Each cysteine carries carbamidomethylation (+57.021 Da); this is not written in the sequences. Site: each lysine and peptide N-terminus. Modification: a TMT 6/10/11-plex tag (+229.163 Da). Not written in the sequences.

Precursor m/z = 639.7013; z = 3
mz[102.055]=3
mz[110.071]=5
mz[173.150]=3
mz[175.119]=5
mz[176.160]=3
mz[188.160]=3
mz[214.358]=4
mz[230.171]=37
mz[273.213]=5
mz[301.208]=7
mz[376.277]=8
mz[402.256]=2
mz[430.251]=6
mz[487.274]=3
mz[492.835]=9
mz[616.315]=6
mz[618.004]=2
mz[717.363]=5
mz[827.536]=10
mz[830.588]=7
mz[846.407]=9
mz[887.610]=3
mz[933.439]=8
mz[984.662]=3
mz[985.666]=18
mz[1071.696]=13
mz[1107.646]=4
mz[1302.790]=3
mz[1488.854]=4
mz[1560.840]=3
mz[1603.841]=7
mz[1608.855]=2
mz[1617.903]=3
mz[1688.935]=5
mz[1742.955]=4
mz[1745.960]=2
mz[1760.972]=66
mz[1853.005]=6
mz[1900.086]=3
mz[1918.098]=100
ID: AEGETESPGPKK
Reliability: high
Mods: only the fixed ones | Chemical formula: C75[13C]12H144N17[15N]3O27 | Theoretical neutral mass: 1916.0823 Da | Bonds covered: 10 of 11 | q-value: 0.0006 | Protein's organism: Homo sapiens
Identified fragments: y1 = 376.28, y3 = 830.59, y4 = 887.61, y5 = 984.66, y5(2+) = 492.84, y6 = 1071.70, b1 = 301.21, b2 = 430.25, b3 = 487.27, b4 = 616.32, b5 = 717.36, b6 = 846.41, b7 = 933.44, a1 = 273.21, a2 = 402.26, immonium E = 102.06, tag ion = 230.17

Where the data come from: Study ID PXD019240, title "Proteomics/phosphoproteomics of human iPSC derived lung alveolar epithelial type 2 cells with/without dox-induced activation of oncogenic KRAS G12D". Biological source: Homo sapiens. Sample details: strain: iPSC line with NKX2-1 GFP and SFTPC tdTomato reporters; material: iPSC-derived alveolar epithelial type 2 cells; genotype: doxycycline-inducible KRAS G12D in AAVS1; extract: whole proteome; tmt mix: doxycycline vs vehicle. Enzymatic digestion was performed using trypsin. Instrument of acquisition: Q Exactive HF-X. The software merged each recognised isotope cluster into one peak at charge 1.